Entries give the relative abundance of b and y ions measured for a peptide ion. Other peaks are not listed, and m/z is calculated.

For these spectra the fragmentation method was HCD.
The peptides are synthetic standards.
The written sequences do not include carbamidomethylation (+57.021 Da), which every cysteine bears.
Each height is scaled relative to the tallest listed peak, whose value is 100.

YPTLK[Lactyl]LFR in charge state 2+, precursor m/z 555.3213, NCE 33
• (175.119, 14) "y(1)"
• (261.123, 11) "b(2)"
• (318.197, 1) "y(4)++"
• (322.187, 14) "y(2)"
• (362.171, 4) "b(3)"
• (374.739, 5) "y(5)++"
• (425.263, 2) "y(6)++"
• (435.271, 19) "y(3)"
• (473.790, 79) "y(7)++"
• (475.255, 1) "b(4)"
• (635.388, 41) "y(4)"
• (675.371, 1) "b(5)"
• (748.472, 52) "y(5)"
• (849.519, 100) "y(6)"
• (946.572, 44) "y(7)"

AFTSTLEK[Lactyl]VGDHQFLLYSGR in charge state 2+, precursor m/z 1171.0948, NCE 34
• (175.119, 84) "y(1)"
• (219.113, 19) "b(2)"
• (232.140, 22) "y(2)"
• (319.172, 20) "y(3)"
• (482.236, 33) "y(4)"
• (508.240, 18) "b(5)"
• (855.472, 26) "y(7)"
• (983.531, 19) "y(8)"
• (1120.590, 89) "y(9)"
• (1292.638, 100) "y(11)"
• (1391.707, 84) "y(12)"
• (1591.823, 25) "y(13)"
• (1720.865, 33) "y(14)"

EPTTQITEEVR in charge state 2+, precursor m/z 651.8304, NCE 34
• (175.119, 61) "y(1)"
• (227.103, 15) "b(2)"
• (274.187, 29) "y(2)"
• (403.230, 12) "y(3)"
• (532.273, 21) "y(4)"
• (587.309, 13) "y(10)++"
• (633.320, 100) "y(5)"
• (746.404, 91) "y(6)"
• (874.463, 39) "y(7)"
• (975.511, 30) "y(8)"
• (1076.558, 27) "y(9)"

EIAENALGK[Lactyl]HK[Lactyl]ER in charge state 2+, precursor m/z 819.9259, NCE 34
• (175.119, 15) "y(1)"
• (243.134, 19) "b(2)"
• (304.162, 12) "y(2)"
• (314.171, 10) "b(3)"
• (443.214, 4) "b(4)"
• (449.741, 4) "y(6)++"
• (504.278, 19) "y(3)"
• (506.283, 7) "y(7)++"
• (541.801, 6) "y(8)++"
• (557.257, 2) "b(5)"
• (598.823, 12) "y(9)++"
• (628.294, 10) "b(6)"
• (641.337, 36) "y(4)"
• (663.344, 7) "y(10)++"
• (698.863, 21) "y(11)++"
• (741.378, 1) "b(7)"
• (755.405, 5) "y(12)++"
• (841.453, 14) "y(5)"
• (898.474, 100) "y(6)"
• (998.515, 1) "b(9)"
• (1011.558, 57) "y(7)"
• (1082.595, 36) "y(8)"
• (1135.574, 1) "b(10)"
• (1196.638, 41) "y(9)"
• (1325.681, 21) "y(10)"
• (1335.690, 2) "b(11)"
• (1396.718, 30) "y(11)"
• (1464.733, 1) "b(12)"

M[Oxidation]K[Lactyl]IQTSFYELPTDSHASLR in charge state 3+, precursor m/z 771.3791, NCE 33
• (175.119, 28) "y(1)"
• (288.203, 2) "y(2)"
• (348.159, 18) "b(2)"
• (375.235, 4) "y(3)"
• (443.723, 3) "y(8)++"
• (446.272, 5) "y(4)"
• (461.243, 23) "b(3)"
• (492.249, 24) "y(9)++"
• (548.791, 3) "y(10)++"
• (583.331, 4) "y(5)"
• (589.301, 5) "b(4)"
• (670.363, 17) "y(6)"
• (690.349, 3) "b(5)"
• (777.381, 3) "b(6)"
• (785.390, 7) "y(7)"
• (886.438, 13) "y(8)"
• (924.450, 7) "b(7)"
• (983.490, 100) "y(9)"
• (1087.513, 2) "b(8)"
• (1096.575, 14) "y(10)"
• (1225.617, 10) "y(11)"
• (1388.680, 5) "y(12)"

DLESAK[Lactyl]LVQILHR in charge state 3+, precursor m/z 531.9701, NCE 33
• (175.119, 93) "y(1)"
• (229.118, 56) "b(2)"
• (312.178, 37) "y(2)"
• (425.262, 43) "y(3)"
• (538.346, 32) "y(4)"
• (539.840, 22) "y(8)++"
• (575.359, 8) "y(9)++"
• (618.875, 21) "y(10)++"
• (666.405, 83) "y(5)"
• (683.396, 23) "y(11)++"
• (765.473, 100) "y(6)"
• (878.557, 82) "y(7)"
• (1078.673, 11) "y(8)"